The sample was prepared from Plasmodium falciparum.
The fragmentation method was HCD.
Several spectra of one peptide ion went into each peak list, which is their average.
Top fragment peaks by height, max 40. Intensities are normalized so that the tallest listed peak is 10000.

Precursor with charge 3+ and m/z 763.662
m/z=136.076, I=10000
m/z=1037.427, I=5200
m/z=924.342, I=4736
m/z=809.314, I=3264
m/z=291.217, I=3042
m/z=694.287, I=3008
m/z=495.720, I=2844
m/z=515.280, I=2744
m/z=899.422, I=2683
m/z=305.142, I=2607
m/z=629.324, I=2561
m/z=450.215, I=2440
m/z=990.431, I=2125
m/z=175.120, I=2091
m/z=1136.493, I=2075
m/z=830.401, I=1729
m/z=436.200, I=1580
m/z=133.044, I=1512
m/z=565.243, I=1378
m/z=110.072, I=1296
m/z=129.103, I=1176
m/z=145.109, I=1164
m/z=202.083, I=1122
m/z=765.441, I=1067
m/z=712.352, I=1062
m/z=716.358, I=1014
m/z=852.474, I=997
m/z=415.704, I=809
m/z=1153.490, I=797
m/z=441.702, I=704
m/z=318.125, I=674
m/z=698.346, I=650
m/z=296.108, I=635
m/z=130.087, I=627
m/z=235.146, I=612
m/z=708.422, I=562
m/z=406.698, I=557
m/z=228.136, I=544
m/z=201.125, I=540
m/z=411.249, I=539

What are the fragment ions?
imm(C(cam)): 133.044
imm(Y): 136.076
tag ion: 145.109
y1: 175.120
NS internal: 202.083
LN internal: 228.136
b1: 305.142
y2-NH3: 318.125
y3: 436.200
b3: 515.280
y4: 565.243
b4: 629.324
y5: 694.287
b5-H2O: 698.346
b5: 716.358
y6: 809.314
b6: 830.401
y7: 924.342
b7: 990.431
y8: 1037.427
y9: 1136.493
b8: 1153.490

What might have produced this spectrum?
(itraq4)-C(cam)PLNSNC(cam)YVIDDEETC(cam)R - 99%